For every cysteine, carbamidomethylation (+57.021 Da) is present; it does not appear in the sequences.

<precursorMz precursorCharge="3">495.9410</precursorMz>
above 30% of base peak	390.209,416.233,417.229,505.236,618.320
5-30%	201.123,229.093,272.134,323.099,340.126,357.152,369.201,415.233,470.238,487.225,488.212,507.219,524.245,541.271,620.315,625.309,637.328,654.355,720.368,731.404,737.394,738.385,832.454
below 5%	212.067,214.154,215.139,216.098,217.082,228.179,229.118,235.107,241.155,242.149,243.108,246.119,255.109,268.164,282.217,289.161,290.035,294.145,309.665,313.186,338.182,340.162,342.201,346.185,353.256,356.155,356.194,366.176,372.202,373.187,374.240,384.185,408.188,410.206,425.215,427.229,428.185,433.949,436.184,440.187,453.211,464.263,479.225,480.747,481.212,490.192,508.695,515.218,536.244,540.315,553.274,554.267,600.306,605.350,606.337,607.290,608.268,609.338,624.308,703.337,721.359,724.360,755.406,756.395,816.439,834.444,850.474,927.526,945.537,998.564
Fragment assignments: 289.161 -> y2 +NR | 390.209 -> y3 +T | 505.236 -> y4 +D | 618.320 -> y5 +I | 309.665 -> y5²⁺ | 731.404 -> y6 +L | 832.454 -> y7 +T | 945.537 -> y8 +L | 229.093 -> b2 +NN | 357.152 -> b3 +Q | 470.238 -> b4 +L | 541.271 -> b5 +A | 654.355 -> b6 +L | 755.406 -> b7 +T | 272.134 -> y2-NH3 | 372.202 -> y3-H2O | 373.187 -> y3-NH3 | 487.225 -> y4-H2O | 488.212 -> y4-NH3 | 600.306 -> y5-H2O | 927.526 -> y8-H2O | 464.263 -> y8-H2O²⁺ | 998.564 -> y9-H2O | 212.067 -> b2-NH3 | 340.126 -> b3-NH3 | 453.211 -> b4-NH3 | 524.245 -> b5-NH3 | 637.328 -> b6-NH3 | 737.394 -> b7-H2O | 738.385 -> b7-NH3 | 850.474 -> b8-H2O | 201.123 -> int. ID-CO | 214.154 -> int. QL-CO | 215.139 -> int. LT | 216.098 -> int. TN | 217.082 -> int. DT | 229.118 -> int. ID | 242.149 -> int. QL | 243.108 -> int. NQ | 313.186 -> int. QLA | 342.201 -> int. LID | 356.194 -> int. NQL | 427.229 -> int. NQLA
Top hit: NNQLALTLIDTNR, 0.99
Elemental formula: C62H108N20O22 | Calculated mass: 1484.7947 Da | Intensity explained: 61% | Protein match: Receptor tyrosine-protein kinase erbB-2 (ERBB2, P04626) | Location: 176-188 | Observed mass: 1484.801 Da

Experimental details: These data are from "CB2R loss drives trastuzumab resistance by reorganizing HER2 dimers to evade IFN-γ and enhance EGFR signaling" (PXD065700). Derived from Homo sapiens. Conditions of this sample: strain: HEK293T; material: cells; genotype: HER2 overexpression. enzyme=trypsin. Setup: Q Exactive, HCD.